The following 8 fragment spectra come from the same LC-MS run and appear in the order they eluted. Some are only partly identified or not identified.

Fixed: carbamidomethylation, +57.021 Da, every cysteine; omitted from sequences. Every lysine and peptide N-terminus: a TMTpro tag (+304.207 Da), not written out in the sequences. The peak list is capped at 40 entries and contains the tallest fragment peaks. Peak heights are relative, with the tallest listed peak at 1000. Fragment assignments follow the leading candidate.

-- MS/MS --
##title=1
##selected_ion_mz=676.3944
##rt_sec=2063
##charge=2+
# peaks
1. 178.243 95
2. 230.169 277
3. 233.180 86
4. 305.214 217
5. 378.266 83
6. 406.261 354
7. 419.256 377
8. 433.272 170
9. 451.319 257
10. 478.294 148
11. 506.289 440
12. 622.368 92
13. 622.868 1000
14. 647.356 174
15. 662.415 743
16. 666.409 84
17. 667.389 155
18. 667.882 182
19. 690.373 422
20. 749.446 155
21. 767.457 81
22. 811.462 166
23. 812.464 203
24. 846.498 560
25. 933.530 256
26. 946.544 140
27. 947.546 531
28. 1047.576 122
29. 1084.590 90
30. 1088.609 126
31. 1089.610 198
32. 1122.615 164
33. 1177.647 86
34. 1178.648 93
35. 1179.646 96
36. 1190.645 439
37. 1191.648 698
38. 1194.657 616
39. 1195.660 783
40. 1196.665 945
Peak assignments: 451.319 is y1, 662.415 is y4, 749.446 is y5, 846.498 is y6, 933.530 is y7, 419.256 is b1, 506.289 is b2, 690.373 is b4, 478.294 is a2, 667.389 is p-H2O++, 667.882 is p-NH3++, 305.214 is cleaved tag
Top candidate: NSPSPGGK 0.99
Formula: C46[13C]14H100N12[15N]4O18
Precursor mass error: -0.7 ppm
Protein's organism: Homo sapiens

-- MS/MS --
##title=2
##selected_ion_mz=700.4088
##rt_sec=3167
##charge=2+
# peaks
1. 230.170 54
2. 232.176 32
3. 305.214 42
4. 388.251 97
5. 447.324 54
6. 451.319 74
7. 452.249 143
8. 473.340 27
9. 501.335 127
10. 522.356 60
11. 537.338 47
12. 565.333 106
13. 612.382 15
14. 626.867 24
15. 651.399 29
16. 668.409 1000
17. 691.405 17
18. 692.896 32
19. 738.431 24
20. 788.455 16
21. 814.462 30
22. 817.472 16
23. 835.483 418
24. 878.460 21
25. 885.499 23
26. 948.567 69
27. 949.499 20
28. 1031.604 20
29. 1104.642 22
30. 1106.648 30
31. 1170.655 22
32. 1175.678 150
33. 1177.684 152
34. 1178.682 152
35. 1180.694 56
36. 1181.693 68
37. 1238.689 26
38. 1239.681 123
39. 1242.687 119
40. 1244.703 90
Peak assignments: 451.319 is y1, 522.356 is y2, 651.399 is y3, 738.431 is y4, 835.483 is y5, 948.567 is y6, 452.249 is b1, 565.333 is b2, 878.460 is b5, 949.499 is b6, 817.472 is y5-H2O, 501.335 is b2-CH4SO, 814.462 is b5-CH4SO, 885.499 is b6-CH4SO, 537.338 is a2, 668.409 is p-CH4SO++, 691.405 is p-H2O++, 305.214 is cleaved tag
Top candidate: M[+15.9949]IPSEAK 0.99
Formula: C49[13C]14H108N10[15N]4O18S
Precursor mass error: -0.5 ppm
Protein's organism: Homo sapiens

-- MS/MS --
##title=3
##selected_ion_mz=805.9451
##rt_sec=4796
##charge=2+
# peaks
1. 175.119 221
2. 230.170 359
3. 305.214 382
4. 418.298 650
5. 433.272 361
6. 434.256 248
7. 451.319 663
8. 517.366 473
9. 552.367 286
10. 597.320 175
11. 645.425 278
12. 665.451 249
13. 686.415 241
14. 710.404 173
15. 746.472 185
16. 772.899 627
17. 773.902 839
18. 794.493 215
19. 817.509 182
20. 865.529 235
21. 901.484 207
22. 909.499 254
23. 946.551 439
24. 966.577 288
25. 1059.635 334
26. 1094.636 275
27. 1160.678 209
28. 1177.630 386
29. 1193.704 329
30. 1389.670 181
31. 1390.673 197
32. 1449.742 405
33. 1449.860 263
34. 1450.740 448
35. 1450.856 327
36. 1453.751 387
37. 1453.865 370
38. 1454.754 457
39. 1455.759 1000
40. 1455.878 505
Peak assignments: 175.119 is y1, 901.484 is y8, 1177.630 is y10, 434.256 is b1, 597.320 is b2, 710.404 is b3, 909.499 is b5, 305.214 is cleaved tag
Top candidate: EYLAQLSNNVR 0.90
Formula: C64[13C]7H116N18[15N]2O22
Precursor mass error: +0.5 ppm
Protein's organism: Homo sapiens

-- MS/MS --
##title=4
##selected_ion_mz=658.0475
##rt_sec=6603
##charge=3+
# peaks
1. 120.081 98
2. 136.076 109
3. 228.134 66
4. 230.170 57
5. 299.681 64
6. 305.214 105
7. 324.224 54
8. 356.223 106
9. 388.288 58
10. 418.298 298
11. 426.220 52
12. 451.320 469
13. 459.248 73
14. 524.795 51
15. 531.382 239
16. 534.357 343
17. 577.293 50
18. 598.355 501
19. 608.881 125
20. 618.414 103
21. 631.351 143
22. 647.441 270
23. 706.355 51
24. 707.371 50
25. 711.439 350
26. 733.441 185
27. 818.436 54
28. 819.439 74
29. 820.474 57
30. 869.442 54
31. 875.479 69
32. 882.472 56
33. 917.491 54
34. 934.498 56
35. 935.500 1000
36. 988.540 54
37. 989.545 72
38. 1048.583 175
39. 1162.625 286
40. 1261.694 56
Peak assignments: 451.320 is y1, 598.355 is y2, 299.681 is y2++, 711.439 is y3, 356.223 is y3++, 418.298 is b1, 531.382 is b2, 618.414 is b3, 733.441 is b4, 820.474 is b5, 935.500 is b6, 1048.583 is b7, 1162.625 is b8, 1261.694 is b9, 534.357 is y2-CH4SO, 647.441 is y3-CH4SO, 324.224 is y3-CH4SO++, 917.491 is b6-H2O, 228.134 is internal LN, 305.214 is cleaved tag
Top candidate: LLSDSDLNVLM[+15.9949]K 0.99
Formula: C74[13C]14H152N16[15N]4O27S
Precursor mass error: -0.0 ppm
Protein's organism: Homo sapiens

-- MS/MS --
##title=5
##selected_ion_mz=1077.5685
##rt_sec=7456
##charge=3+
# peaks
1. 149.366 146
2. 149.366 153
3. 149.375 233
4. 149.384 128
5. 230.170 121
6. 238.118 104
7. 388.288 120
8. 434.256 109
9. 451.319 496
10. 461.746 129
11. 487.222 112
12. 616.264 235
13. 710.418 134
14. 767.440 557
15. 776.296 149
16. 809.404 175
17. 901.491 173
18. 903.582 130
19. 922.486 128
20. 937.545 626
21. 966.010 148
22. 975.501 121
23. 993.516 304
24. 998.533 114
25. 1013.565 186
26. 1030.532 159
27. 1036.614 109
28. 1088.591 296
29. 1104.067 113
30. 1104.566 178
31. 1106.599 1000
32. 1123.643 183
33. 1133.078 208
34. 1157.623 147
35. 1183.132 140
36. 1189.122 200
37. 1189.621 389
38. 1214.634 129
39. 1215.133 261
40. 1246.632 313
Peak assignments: 451.319 is y1, 710.418 is y3, 767.440 is y4, 937.545 is y6, 1036.614 is y7, 1123.643 is y8, 993.516 is b7, 1106.599 is b8, 1189.621 is y19-H2O++, 975.501 is b7-H2O, 1088.591 is b8-H2O, 487.222 is internal PLM[+15.9949]E, 616.264 is internal PLM[+15.9949]EE, 776.296 is internal PLM[+15.9949]EEC
Top candidate: SVQESGTLPLM[+15.9949]EECILSVGIGCVK 0.90
Formula: C126[13C]14H238N30[15N]4O45S3
Precursor mass error: -1.8 ppm
Protein's organism: Homo sapiens

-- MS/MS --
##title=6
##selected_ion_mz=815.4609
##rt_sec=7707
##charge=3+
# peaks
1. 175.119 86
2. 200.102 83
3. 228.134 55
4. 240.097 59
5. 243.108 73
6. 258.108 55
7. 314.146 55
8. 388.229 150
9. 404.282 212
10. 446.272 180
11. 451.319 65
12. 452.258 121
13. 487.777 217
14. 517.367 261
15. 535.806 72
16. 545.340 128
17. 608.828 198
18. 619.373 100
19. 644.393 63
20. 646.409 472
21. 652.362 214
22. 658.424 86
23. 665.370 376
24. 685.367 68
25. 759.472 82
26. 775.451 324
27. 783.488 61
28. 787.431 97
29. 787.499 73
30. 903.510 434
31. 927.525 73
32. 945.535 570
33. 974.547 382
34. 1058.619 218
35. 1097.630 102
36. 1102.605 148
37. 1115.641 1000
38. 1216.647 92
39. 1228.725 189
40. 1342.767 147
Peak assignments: 175.119 is y1, 446.272 is y4, 545.340 is y5, 658.424 is y6, 759.472 is y7, 945.535 is y9, 1058.619 is y10, 1115.641 is y11, 1228.725 is y12, 1342.767 is y13, 404.282 is b1, 517.367 is b2, 646.409 is b3, 775.451 is b4, 903.510 is b5, 974.547 is b6, 1102.605 is b7, 1216.647 is b8, 927.525 is y9-H2O, 1097.630 is y11-H2O, 200.102 is internal QA, 228.134 is internal NL, 240.097 is internal EQ-H2O, 243.108 is internal QN, 258.108 is internal EQ, 314.146 is internal AQN
Top candidate: VLEEQAQNLGLEGTLVSLAR 0.99
Formula: C100[13C]7H183N27[15N]2O35
Precursor mass error: +0.1 ppm
Protein's organism: Homo sapiens

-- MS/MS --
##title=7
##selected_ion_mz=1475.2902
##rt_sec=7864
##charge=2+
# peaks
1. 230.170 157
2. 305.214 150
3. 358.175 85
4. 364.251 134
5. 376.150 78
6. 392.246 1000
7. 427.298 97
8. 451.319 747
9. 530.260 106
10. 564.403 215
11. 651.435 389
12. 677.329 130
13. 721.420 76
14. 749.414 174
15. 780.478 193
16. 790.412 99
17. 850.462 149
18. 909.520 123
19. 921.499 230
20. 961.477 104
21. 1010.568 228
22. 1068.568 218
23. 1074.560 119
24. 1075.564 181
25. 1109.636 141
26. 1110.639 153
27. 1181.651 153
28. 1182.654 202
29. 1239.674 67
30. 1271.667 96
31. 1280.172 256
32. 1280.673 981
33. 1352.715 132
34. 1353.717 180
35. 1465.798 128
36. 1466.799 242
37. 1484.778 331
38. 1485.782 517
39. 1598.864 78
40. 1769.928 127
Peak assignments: 451.319 is y1, 564.403 is y2, 651.435 is y3, 780.478 is y4, 909.520 is y5, 1010.568 is y6, 1109.636 is y7, 1484.778 is y10, 392.246 is b1, 749.414 is b4, 850.462 is b5, 921.499 is b6, 1068.568 is b7, 1181.651 is b8, 1352.715 is b10, 1465.798 is b11, 364.251 is a1, 721.420 is a4, 358.175 is internal PPY, 376.150 is internal PYD, 530.260 is internal PPYTA, 677.329 is internal PPYTAF, 305.214 is cleaved tag, 1110.639 is y7 M+1, 1182.654 is b8 M+1, 1353.717 is b10 M+1, 1485.782 is y10 M+1
Top candidate: SPPYTAFLGNLPYDVTEESIK 0.99
Formula: C124[13C]14H211N25[15N]4O41
Precursor mass error: -0.3 ppm
Protein's organism: Homo sapiens

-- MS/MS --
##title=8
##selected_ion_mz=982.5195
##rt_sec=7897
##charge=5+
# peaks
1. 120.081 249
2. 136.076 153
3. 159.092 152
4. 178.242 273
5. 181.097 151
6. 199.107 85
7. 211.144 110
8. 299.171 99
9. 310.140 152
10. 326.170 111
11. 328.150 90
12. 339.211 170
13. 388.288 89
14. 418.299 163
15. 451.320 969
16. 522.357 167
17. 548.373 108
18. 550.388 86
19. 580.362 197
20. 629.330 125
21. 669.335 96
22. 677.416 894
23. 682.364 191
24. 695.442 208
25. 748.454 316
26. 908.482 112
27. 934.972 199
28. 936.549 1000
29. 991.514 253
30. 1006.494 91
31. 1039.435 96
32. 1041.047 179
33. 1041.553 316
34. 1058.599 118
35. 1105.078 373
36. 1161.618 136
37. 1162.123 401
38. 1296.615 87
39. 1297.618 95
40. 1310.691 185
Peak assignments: 451.320 is y1, 580.362 is y2, 677.416 is y3, 339.211 is y3++, 748.454 is y4, 934.972 is b14++, 991.514 is b15++, 1041.047 is b16++, 1105.078 is b17++, 1161.618 is b18++, 211.144 is internal LP, 299.171 is internal INA, 326.170 is internal PLD, 120.081 is F immonium, 136.076 is Y immonium, 1041.553 is b16++ M+1
Top candidate: YITSLNEDSTVHGFLVQLPLDSENSINTEEVINAIAPEK 0.60

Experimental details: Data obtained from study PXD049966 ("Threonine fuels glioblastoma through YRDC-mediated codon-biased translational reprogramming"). The specimen is from Homo sapiens. Conditions of this sample: strain: GSC456; material: glioblastoma stem cells; health: glioblastoma; fraction: 04. Peptides were produced with trypsin as the protease. Spectra were recorded on Orbitrap Fusion Lumos using HCD fragmentation.